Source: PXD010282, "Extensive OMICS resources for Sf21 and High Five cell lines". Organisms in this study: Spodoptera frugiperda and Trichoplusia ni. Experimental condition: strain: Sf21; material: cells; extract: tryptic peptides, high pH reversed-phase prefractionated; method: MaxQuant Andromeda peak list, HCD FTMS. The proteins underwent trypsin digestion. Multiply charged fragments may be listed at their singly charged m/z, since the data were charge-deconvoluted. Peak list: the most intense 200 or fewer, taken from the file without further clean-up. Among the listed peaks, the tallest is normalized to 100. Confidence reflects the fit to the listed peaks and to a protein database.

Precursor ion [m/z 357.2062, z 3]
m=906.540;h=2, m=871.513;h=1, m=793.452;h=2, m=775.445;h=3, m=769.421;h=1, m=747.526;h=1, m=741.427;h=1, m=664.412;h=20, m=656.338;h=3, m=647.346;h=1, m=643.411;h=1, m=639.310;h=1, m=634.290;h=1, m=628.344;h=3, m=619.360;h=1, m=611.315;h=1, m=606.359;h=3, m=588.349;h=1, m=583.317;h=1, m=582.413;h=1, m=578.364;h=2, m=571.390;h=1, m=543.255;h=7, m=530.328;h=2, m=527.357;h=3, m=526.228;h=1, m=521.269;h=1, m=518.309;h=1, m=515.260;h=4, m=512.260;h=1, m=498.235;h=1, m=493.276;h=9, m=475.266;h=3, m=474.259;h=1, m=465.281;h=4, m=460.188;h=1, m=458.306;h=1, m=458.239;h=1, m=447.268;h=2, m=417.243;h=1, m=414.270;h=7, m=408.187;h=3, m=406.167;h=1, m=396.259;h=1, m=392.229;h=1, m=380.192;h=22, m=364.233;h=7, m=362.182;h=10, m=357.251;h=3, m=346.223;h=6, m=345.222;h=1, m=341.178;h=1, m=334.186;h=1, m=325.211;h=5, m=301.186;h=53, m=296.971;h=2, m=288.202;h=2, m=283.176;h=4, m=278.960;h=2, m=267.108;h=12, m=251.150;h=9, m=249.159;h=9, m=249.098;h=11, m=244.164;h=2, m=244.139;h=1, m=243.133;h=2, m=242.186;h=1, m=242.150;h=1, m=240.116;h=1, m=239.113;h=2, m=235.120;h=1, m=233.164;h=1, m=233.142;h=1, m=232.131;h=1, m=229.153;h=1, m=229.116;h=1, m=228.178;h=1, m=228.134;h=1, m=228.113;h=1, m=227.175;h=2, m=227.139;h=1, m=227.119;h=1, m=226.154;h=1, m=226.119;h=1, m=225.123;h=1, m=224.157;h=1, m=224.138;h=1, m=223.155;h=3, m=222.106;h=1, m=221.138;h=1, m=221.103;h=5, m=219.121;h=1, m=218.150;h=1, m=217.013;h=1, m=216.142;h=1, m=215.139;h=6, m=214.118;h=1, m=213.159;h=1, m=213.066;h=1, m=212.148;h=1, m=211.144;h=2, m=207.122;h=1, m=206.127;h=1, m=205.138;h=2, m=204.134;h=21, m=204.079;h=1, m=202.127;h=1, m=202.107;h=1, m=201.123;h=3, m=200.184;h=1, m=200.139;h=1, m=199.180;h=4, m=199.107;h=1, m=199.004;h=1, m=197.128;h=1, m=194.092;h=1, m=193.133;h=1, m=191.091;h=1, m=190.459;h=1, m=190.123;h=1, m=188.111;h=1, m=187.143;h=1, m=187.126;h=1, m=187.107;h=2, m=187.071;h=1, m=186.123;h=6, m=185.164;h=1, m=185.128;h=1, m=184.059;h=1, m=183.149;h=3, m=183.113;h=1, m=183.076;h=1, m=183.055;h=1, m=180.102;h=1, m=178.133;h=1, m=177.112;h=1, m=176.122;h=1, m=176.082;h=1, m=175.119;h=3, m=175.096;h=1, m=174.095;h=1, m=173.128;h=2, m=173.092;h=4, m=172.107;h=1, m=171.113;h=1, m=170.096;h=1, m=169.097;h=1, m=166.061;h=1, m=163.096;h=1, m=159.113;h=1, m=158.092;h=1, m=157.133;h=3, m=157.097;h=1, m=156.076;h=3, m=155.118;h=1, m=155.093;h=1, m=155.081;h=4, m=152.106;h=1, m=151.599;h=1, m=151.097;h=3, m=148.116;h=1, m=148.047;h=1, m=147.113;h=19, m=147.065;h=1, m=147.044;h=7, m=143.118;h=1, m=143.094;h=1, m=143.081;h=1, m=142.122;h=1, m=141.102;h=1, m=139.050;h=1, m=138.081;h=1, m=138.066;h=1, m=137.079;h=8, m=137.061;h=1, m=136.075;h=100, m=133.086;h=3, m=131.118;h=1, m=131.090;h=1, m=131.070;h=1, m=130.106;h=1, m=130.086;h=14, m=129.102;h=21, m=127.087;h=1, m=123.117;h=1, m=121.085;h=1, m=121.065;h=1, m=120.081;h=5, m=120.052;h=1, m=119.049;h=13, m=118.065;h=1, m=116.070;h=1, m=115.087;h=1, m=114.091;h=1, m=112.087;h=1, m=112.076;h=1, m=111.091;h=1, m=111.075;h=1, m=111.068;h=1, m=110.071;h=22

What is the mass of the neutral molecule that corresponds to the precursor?
1068.597 Da, found by subtracting 1.00728 from the m/z and multiplying the difference by 3.

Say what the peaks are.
[(147.113, "y(1)"), (204.134, "y(2)"), (301.186, "y(3)"), (151.097, "y(3)^2"), (414.270, "y(4)"), (527.357, "y(5)"), (664.412, "y(6)"), (793.452, "y(7)"), (906.540, "y(8)"), (543.255, "b(4)"), (656.338, "b(5)"), (769.421, "b(6)"), (129.102, "y(1)-H2O"), (130.086, "y(1)-NH3"), (186.123, "y(2)-H2O"), (187.107, "y(2)-NH3"), (283.176, "y(3)-H2O"), (396.259, "y(4)-H2O"), (775.445, "y(7)-H2O"), (249.159, "a(2)"), (515.260, "a(4)"), (628.344, "a(5)"), (741.427, "a(6)"), (127.087, "internal PG-CO"), (155.081, "internal PG"), (183.149, "internal IP-CO"), (199.180, "internal LI-CO"), (211.144, "internal IP"), (215.139, "internal LE-CO"), (223.155, "internal HL-CO"), (225.123, "internal LE-H2O"), (227.175, "internal LI"), (239.113, "internal EH-CO"), (243.133, "internal LE"), (249.098, "internal EH-H2O"), (251.150, "internal HL"), (267.108, "internal EH"), (362.182, "internal LEH-H2O"), (364.233, "internal HLI"), (380.192, "internal LEH"), (493.276, "internal LEHL"), (110.071, "immonium H"), (136.075, "immonium Y"), (111.075, "immonium H isotope"), (130.106, "y(1)-H2O isotope"), (131.090, "y(1)-NH3 isotope"), (137.079, "immonium Y isotope"), (138.081, "immonium Y 2nd isotope"), (148.116, "y(1) isotope"), (151.599, "y(3)^2 isotope"), (187.126, "y(2)-H2O isotope"), (188.111, "y(2)-NH3 isotope"), (200.184, "internal LI-CO isotope"), (205.138, "y(2) isotope"), (212.148, "internal IP isotope"), (216.142, "internal LE-CO isotope"), (224.157, "internal HL-CO isotope"), (228.178, "internal LI isotope"), (240.116, "internal EH-CO isotope"), (244.139, "internal LE isotope")]

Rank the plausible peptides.
YLEHLIPGK [secure]

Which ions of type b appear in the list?
b4, b5 and b6.

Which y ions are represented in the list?
y1, y2, y3, y4, y5, y6, y7 and y8.

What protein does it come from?
Uncharacterized protein LOC118272002 (LOC118272002, A0A9R0F0F5, Spodoptera frugiperda), residues 864 to 872; the same sequence is also encoded elsewhere (other genes: 1).